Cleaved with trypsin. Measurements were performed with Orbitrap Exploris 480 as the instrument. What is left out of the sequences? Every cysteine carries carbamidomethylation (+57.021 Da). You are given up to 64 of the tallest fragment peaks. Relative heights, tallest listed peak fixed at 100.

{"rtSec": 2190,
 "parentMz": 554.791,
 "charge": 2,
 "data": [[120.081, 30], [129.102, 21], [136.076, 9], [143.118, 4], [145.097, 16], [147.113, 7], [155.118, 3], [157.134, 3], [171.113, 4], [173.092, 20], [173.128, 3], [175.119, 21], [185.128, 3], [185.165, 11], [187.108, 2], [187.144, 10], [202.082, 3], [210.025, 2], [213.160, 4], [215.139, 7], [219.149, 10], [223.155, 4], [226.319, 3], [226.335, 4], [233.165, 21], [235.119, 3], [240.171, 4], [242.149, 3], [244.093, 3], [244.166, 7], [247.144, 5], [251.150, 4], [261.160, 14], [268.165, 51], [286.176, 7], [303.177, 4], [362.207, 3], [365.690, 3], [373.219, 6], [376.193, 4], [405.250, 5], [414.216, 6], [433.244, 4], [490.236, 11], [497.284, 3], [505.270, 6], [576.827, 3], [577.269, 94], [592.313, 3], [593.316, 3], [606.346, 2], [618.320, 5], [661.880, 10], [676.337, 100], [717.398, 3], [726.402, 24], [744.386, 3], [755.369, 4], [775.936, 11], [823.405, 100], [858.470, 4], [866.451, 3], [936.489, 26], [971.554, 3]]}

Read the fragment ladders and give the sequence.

Precursor m/z 554.791, charge 2+, neutral mass 1107.567 Da.

The y ions, taken from the C-terminus, build up from water plus a proton (19.018):
y1 175.119: +156.101 = R
y3 376.193: +201.074 = a gap that fits N + S (order open)
y4 490.236: +114.043 = N
y5 577.269: +87.033 = S
y6 676.337: +99.068 = V
y7 823.405: +147.068 = F
y8 936.489: +113.084 = L/I
Remaining mass between the last y ion and MH+: 172.09 = a gap that fits A + T (order open)

b series read N-terminus first; origin at a proton (1.007):
b2 173.092: +172.085 = a gap that fits A + T (order open)
b3 286.176: +113.084 = L/I
b4 433.244: +147.068 = F

Sequence with mass gaps: [172.085]LFVSN[201.074]R. Each L may be isoleucine.

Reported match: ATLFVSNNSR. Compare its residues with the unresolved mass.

172.085 = AT (calculated 172.085)
201.074 = NS (calculated 201.075)
Calculated mass 1107.567 Da; observed 1107.567 Da.

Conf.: high
Fragment matches:
120.081,Imm-F
145.097,a2
173.092,b2
175.119,y1
187.108,internal-VS
187.144,internal-TL-CO
202.082,internal-SN
215.139,internal-TL
219.149,internal-FV-CO
233.165,internal-LF-CO
247.144,internal-FV
261.160,internal-LF
268.165,b3-H2O
286.176,b3
362.207,internal-TLF
376.193,y3
405.250,a4
433.244,b4
490.236,y4
577.269,y5
676.337,y6
823.405,y7
936.489,y8